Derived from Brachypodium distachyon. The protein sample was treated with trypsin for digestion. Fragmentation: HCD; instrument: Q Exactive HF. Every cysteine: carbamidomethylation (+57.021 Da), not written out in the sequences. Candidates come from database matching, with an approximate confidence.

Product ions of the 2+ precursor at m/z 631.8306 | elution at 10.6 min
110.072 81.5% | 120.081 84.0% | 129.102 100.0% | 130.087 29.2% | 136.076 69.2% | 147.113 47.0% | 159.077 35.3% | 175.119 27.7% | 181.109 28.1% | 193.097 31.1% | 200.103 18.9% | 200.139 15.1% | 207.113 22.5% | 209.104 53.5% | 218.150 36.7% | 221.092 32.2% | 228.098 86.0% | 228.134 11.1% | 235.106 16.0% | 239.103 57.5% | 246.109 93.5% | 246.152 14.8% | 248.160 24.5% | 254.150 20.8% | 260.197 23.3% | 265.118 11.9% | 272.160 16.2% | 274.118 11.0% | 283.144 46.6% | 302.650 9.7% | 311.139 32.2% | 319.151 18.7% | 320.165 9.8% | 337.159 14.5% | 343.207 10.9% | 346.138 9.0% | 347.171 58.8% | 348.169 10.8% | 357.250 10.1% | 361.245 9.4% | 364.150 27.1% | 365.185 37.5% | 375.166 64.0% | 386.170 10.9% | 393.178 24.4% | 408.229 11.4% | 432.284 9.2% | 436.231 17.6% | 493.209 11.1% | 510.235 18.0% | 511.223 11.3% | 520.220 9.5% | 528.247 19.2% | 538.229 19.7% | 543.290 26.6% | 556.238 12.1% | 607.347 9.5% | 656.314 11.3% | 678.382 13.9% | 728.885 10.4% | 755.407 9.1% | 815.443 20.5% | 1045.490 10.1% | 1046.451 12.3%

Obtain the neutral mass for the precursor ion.
1261.647 Da, from (m/z − 1.00728) × 2.

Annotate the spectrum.
110.07 → imm H
120.08 → imm F
129.10 → y1-H2O
130.09 → y1-NH3
136.08 → imm Y
147.11 → y1
193.10 → a2
200.14 → y2-H2O
218.15 → y2
221.09 → b2
320.17 → b3
408.23 → y7(2+)
436.23 → internal-VQHA
607.35 → y5
656.31 → b6
678.38 → y6
815.44 → y7

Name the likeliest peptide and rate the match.
- GYVQHAFLEAK	confident, 99%